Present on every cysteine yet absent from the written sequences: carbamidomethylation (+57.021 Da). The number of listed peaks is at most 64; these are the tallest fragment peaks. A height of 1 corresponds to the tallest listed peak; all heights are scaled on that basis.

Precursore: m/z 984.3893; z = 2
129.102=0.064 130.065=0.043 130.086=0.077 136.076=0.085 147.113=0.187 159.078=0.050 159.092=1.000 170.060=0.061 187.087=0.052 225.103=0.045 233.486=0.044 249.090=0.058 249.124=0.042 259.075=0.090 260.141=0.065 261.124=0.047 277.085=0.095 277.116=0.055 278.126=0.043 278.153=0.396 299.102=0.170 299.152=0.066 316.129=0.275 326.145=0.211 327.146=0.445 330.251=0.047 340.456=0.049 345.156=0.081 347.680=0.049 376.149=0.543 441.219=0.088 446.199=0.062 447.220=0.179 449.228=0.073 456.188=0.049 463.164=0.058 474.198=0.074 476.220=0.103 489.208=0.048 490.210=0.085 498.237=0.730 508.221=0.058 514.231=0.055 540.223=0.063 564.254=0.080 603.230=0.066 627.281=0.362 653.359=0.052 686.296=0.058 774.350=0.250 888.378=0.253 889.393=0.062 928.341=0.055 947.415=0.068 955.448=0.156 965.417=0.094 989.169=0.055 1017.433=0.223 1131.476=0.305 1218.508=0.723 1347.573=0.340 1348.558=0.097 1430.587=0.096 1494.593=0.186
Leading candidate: GTWEM[Oxidation]ESNENFEGYMK (99%)
Molecular formula: C84H118N20O31S2
Precursor error: -3.7 ppm
Bond coverage: 12 of 15
Organism: Homo sapiens
Fragment annotation:
147.113: y(1)
278.153: y(2)
441.219: y(3)
498.237: y(4)
627.281: y(5)
774.350: y(6)
1017.433: y(8)
1131.476: y(9)
1218.508: y(10)
1494.593: y(12)
159.078: b(2)
345.156: b(3)
474.198: b(4)
129.102: y(1)-H2O
130.086: y(1)-NH3
260.141: y(2)-H2O
261.124: y(2)-NH3
1430.587: y(12)-CH4SO
327.146: b(3)-H2O
456.188: b(4)-H2O
249.090: int. EM[Oxidation]-CO
249.124: int. FE-CO
259.075: int. EM[Oxidation]-H2O
277.085: int. EM[Oxidation]
277.116: int. FE
316.129: int. WE
463.164: int. WEM[Oxidation]
136.076: imm. Y
159.092: imm. W

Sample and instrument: Biological source: Homo sapiens. Fragmentation | HCD.